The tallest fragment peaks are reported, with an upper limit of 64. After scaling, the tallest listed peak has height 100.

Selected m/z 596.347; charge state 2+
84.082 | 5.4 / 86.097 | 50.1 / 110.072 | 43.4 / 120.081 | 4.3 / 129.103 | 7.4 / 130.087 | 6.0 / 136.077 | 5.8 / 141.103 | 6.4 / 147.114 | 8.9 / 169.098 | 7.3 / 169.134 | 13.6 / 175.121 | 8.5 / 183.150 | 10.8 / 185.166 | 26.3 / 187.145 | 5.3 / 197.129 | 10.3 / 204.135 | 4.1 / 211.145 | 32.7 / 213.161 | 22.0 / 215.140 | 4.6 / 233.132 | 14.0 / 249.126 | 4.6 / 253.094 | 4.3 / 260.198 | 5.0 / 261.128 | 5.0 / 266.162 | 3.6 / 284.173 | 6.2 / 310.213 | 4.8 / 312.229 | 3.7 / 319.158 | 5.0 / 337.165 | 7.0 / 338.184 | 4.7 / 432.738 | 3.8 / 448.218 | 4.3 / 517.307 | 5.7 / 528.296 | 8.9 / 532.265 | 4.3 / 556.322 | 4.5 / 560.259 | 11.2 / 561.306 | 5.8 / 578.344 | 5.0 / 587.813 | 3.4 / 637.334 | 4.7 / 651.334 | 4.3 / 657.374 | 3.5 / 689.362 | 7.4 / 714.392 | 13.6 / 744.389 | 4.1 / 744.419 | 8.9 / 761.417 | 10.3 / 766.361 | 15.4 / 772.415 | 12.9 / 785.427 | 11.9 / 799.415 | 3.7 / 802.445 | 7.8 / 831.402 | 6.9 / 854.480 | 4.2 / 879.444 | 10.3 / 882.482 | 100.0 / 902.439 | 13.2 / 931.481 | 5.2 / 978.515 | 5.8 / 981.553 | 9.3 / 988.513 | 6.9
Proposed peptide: IPVPAGTGAPVGR
ID confidence: 0.99
Modifications: none; Molecular formula: C53H90N16O15; Monoisotopic mass: 1190.6772 Da; Intensity explained: 37%; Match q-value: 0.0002; Taxon: Streptomyces rimosus; Stretches of unproven order: I1-P2, G8-G12
Assignments: y1 (175.121); y6 (556.322); y7 (657.374); y8 (714.392); y9 (785.427); y10 (882.482); y11 (981.553); b2 (211.145); b3 (310.213); y10-H2O++ (432.738); a2 (183.150); immonium L/I (86.097)

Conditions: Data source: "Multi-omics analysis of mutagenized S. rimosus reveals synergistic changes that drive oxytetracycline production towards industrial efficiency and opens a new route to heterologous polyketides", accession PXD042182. In terms of species, the sample is from Streptomyces rimosus subsp. rimosus. Conditions of this sample: material: cells. Enzyme: trypsin. Instrument for these spectra: Q Exactive HF. Note that fragments of known charge are reported as if singly charged.